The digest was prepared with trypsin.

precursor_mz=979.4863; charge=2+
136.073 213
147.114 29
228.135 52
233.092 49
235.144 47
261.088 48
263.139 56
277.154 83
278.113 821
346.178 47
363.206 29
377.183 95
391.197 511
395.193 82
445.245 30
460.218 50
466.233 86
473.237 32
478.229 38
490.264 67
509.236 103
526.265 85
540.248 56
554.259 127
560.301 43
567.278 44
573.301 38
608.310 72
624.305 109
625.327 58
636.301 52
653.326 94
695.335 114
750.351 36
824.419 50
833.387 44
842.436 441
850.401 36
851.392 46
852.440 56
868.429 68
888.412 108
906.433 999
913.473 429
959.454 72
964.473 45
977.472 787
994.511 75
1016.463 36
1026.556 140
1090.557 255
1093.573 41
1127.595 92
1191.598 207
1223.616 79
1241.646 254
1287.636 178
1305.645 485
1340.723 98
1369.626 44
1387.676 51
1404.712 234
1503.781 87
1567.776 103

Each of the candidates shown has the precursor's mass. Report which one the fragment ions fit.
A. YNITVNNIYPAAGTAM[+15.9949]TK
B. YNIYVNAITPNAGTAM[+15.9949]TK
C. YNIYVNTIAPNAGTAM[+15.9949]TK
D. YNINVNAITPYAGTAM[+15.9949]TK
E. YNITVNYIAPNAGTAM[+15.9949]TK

C

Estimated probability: 99%
Peak assignments: y1 +K 147.114 | y3 +M[+15.9949]T 395.193 | y4 +A 466.233 | y5 +T 567.278 | y6 +G 624.305 | y7 +A 695.335 | y9 +PN 906.433 | y10 +A 977.472 | y11 +I 1090.557 | y12 +T 1191.598 | y13 +N 1305.645 | y14 +V 1404.712 | y15 +Y 1567.776 | b2 +YN 278.113 | b3 +I 391.197 | b4 +Y 554.259 | b5 +V 653.326 | b7 +NT 868.429 | y3-H2O 377.183 | y6-CH4SO 560.301 | y9-CH4SO 842.436 | y9-H2O 888.412 | y10-CH4SO 913.473 | y10-H2O 959.454 | y11-CH4SO 1026.556 | y13-CH4SO 1241.646 | y13-H2O 1287.636 | y14-NH3 1387.676 | y15-CH4SO 1503.781 | b2-NH3 261.088 | b5-NH3 636.301 | b6-NH3 750.351 | b7-H2O 850.401 | b7-NH3 851.392 | b8-NH3 964.473 | a3 363.206 | a4 526.265 | int NI 228.135 | int YV-CO 235.144 | int YV 263.139 | int IY 277.154 | int YVNT 478.229 | int NIYV 490.264 | imm. Y 136.073